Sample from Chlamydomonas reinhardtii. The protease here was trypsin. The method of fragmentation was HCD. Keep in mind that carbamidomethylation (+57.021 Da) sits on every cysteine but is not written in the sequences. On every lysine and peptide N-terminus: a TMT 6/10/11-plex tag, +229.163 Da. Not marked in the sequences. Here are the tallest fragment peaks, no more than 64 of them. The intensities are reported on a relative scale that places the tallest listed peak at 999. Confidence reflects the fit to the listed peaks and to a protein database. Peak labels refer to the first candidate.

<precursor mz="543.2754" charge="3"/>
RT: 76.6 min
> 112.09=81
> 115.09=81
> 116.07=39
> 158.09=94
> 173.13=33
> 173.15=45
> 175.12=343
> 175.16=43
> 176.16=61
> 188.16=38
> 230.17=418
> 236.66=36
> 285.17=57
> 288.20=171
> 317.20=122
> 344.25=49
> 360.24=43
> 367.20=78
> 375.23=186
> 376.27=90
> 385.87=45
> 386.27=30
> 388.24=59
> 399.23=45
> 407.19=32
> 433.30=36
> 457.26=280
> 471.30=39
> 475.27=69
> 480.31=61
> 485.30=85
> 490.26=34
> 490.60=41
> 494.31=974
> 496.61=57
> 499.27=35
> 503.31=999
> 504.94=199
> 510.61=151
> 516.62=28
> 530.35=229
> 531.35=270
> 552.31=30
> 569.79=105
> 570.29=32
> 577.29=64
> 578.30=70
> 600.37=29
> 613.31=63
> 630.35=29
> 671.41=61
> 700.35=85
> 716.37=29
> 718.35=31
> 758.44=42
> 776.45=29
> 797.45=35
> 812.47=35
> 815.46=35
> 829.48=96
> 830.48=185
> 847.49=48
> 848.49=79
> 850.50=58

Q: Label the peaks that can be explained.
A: 230.17 -> tag ion | 175.12 -> y1 | 375.23 -> y3 | 288.20 -> y2 | 510.61 -> parent-H3PO4 3+ | 158.09 -> y1-NH3 | 112.09 -> Imm-R-NH3 | 367.20 -> y6 2+ | 578.30 -> b8-H3PO4 2+ | 577.29 -> y5 | 285.17 -> b3-H3PO4 2+ | 399.23 -> b5-H3PO4 2+ | 797.45 -> b5-H3PO4 | 490.26 -> y4 | 386.27 -> b1 | 716.37 -> y6-NH3

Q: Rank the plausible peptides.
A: RNS(ph)LDRSDSIR
Confidence: high

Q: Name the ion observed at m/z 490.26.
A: The ion at m/z 490.26 is y4, corresponding to the last 4 residues (DSIR), charge 1+.

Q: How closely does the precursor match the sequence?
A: That is an error of +0.1 ppm, since the calculated m/z is 543.2753.